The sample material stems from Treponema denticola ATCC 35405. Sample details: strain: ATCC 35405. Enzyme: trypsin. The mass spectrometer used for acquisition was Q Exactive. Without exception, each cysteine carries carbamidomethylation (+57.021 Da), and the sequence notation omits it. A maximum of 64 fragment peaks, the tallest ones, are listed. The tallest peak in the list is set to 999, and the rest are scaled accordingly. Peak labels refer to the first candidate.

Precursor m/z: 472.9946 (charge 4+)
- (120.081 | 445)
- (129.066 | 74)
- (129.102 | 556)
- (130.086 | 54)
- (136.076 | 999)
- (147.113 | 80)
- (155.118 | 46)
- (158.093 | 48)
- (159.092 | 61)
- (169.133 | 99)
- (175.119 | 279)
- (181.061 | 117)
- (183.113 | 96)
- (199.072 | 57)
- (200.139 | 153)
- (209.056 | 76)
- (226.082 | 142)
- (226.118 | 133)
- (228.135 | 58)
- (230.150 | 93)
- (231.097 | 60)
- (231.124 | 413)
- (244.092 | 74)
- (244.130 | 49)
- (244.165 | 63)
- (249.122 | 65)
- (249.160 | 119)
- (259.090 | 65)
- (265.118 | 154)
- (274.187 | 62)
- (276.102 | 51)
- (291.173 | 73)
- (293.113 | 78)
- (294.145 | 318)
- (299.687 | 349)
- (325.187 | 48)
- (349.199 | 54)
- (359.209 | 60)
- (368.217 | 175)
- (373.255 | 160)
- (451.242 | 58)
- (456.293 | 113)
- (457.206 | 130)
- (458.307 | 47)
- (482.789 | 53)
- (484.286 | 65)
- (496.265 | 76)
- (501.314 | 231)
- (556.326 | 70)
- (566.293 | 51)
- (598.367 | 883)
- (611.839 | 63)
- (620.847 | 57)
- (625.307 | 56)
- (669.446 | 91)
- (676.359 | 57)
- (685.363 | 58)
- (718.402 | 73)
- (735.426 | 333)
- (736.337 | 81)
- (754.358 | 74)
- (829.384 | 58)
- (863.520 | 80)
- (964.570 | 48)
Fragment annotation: 175.119 is y1 +R; 274.187 is y2 +V; 373.255 is y3 +V; 501.314 is y4 +Q; 598.367 is y5 +P; 299.687 is y5^2+; 735.426 is y6 +H; 368.217 is y6^2+; 863.520 is y7 +K; 964.570 is y8 +T; 482.789 is y8^2+; 556.326 is y9^2+ +F; 620.847 is y10^2+ +E; 685.363 is y11^2+ +E; 244.092 is b2 +EN; 158.093 is y1-NH3; 484.286 is y4-NH3; 291.173 is y5-NH3^2+; 718.402 is y6-NH3; 611.839 is y10-H2O^2+; 676.359 is y11-H2O^2+; 226.082 is b2-H2O; 200.139 is internal NL-CO; 226.118 is internal PQ; 228.135 is internal NL; 230.150 is internal TK; 249.122 is internal FT; 265.118 is internal YE-CO; 293.113 is internal YE; 325.187 is internal PQV; 120.081 is Imm-F; 136.076 is Imm-Y
Top candidate: ENLYEEFTKHPQVVR
Confidence in the match: confident, 99%
Runners-up: none found
Monoisotopic mass: 1887.9479 Da
Bonds covered: 12 of 14
Species: Treponema denticola
Neutral mass: 1887.949 Da